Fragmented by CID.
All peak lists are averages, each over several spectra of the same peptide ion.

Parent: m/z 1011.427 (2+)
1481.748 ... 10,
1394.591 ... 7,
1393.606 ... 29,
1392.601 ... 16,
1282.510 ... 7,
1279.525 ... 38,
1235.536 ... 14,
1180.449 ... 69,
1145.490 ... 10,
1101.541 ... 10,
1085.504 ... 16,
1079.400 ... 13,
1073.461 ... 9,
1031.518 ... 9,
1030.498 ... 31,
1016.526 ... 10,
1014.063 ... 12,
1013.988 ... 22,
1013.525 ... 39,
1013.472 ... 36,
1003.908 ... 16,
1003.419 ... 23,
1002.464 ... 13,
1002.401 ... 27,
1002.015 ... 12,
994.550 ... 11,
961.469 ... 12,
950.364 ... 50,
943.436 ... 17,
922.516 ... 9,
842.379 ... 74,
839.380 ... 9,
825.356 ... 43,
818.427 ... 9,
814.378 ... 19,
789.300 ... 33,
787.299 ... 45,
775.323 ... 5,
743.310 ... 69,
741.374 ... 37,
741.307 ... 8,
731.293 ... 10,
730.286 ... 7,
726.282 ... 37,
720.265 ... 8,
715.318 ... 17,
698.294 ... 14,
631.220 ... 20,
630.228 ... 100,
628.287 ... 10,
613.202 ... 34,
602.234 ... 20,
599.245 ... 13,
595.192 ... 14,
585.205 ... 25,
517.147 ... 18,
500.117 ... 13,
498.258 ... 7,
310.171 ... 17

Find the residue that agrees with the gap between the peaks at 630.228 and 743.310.
Observed difference: 113.082. Matching residue: leucine or isoleucine (L/I). Residue mass: 113.084.

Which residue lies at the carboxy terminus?
K = lysine.

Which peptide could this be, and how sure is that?
#1 DDN[+0.9840]GNLLVTEYGMC[+57.0215]EYK (good)
#2 DDNGN[+0.9840]LLVTEYGMC[+57.0215]EYK (speculative)
Too few site-determining ions to place the modification firmly.

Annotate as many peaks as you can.
y2 (310.171) | y4 (599.245) | y5 (730.286) | y6 (787.299) | y7 (950.364) | y8 (1079.400) | y9 (1180.449) | y10 (1279.525) | y11 (1392.601) | b5 (517.147) | b6 (630.228) | b7 (743.310) | b8 (842.379) | b9 (943.436) | b11 (1235.536) | b5-NH3 (500.117) | b6-NH3 (613.202) | b7-NH3 (726.282) | b8-NH3 (825.356) | a6 (602.234) | a7 (715.318) | a8 (814.378) | precursor-H2O 2+ (1002.401)